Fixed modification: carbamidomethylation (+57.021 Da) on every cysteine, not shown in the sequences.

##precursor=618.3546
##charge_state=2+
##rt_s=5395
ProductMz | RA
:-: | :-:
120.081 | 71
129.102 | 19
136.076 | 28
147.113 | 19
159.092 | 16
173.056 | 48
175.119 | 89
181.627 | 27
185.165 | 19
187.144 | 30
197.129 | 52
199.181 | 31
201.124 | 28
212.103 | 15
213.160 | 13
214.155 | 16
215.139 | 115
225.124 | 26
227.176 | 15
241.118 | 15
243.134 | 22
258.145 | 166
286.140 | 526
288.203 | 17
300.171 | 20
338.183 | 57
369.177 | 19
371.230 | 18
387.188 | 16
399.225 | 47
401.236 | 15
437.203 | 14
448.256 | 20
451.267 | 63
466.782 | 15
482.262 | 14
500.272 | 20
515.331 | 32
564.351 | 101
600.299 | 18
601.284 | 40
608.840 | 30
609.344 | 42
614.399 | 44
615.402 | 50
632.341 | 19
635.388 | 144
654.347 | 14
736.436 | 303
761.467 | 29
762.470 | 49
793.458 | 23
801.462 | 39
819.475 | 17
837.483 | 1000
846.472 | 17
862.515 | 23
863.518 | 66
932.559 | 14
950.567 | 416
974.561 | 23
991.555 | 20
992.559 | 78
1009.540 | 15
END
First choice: DGLITTALLYR
Estimated confidence: confident, 99%
Precursor mass error: +2.0 ppm
Intensity explained: 76%
Order not fixed by the main ion series: D1-G2
What each peak is:
m/z 136.076: immonium Y
m/z 173.056: b2
m/z 175.119: y1
m/z 187.144: IT-CO internal
m/z 197.129: IT-H2O internal
m/z 199.181: LI-CO internal
m/z 215.139: IT internal
m/z 227.176: LI internal
m/z 258.145: a3
m/z 286.140: b3
m/z 338.183: y2
m/z 371.230: a4
m/z 399.225: b4
m/z 451.267: y3
m/z 466.782: y8-H2O^2
m/z 482.262: b5-H2O
m/z 500.272: b5
m/z 564.351: y4
m/z 609.344: prec-H2O^2
m/z 635.388: y5
m/z 654.347: b7-H2O
m/z 736.436: y6
m/z 819.475: y7-H2O
m/z 837.483: y7
m/z 932.559: y8-H2O
m/z 950.567: y8

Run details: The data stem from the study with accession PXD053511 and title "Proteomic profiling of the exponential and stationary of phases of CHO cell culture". Origin (species): Cricetulus griseus. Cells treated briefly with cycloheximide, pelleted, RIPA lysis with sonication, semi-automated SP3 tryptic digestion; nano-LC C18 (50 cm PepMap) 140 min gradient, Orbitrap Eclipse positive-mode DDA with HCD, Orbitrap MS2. The sample: strain: CHO-K1GS (non-antibody producing); material: cell pellet; medium: CD FortiCHO with 4 mM L-glutamine; treatment: cycloheximide before harvest; dose: 100 µg/ml for 5 min; time: 96 h (exponential phase). Digestion protease: trypsin. Instrument: Orbitrap Eclipse, HCD.